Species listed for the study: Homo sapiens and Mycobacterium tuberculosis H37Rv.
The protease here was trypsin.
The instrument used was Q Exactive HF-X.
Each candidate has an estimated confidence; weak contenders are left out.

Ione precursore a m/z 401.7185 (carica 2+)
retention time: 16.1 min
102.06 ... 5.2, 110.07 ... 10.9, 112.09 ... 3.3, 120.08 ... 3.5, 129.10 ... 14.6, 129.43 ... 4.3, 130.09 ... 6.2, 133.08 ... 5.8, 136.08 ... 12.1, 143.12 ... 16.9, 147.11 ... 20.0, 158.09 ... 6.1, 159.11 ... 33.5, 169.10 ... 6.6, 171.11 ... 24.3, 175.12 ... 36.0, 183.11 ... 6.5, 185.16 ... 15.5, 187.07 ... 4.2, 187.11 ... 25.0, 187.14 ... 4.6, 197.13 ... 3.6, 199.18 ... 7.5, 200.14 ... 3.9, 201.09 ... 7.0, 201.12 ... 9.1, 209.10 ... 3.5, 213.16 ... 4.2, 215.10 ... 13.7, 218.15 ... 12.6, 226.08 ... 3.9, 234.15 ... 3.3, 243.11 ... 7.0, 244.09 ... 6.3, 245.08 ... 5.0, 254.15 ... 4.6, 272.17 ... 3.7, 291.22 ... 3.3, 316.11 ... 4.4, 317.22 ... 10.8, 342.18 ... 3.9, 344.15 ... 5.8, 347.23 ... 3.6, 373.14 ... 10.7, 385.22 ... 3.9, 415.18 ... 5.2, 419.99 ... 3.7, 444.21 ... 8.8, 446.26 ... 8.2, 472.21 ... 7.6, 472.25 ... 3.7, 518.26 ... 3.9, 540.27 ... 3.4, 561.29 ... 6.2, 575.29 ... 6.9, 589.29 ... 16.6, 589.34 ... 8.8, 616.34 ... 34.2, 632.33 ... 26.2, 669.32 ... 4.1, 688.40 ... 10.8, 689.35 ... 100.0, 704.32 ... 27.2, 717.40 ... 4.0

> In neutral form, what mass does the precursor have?
801.422 Da, found by subtracting 1.00728 from the m/z and multiplying the difference by 2.

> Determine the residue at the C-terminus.
K, lysine.

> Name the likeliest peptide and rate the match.
1) LGADEVAK: 0.99

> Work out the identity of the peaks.
102.06 [imm(E)], 129.10 [y1-H2O], 130.09 [y1-NH3], 143.12 [a2], 147.11 [y1], 171.11 [b2], 200.14 [y2-H2O], 201.12 [y2-NH3], 218.15 [y2], 244.09 [internal-GAD], 316.11 [internal-ADE], 317.22 [y3], 344.15 [internal-DEV], 373.14 [internal-GADE], 415.18 [internal-ADEV], 446.26 [y4], 561.29 [y5], 632.33 [y6], 689.35 [y7]

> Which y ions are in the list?
y1, y2, y3, y4, y5, y6 and y7.

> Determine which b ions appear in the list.
b2.

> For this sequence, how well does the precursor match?
Using the theoretical m/z of 401.7189, one obtains an error of -1.0 ppm.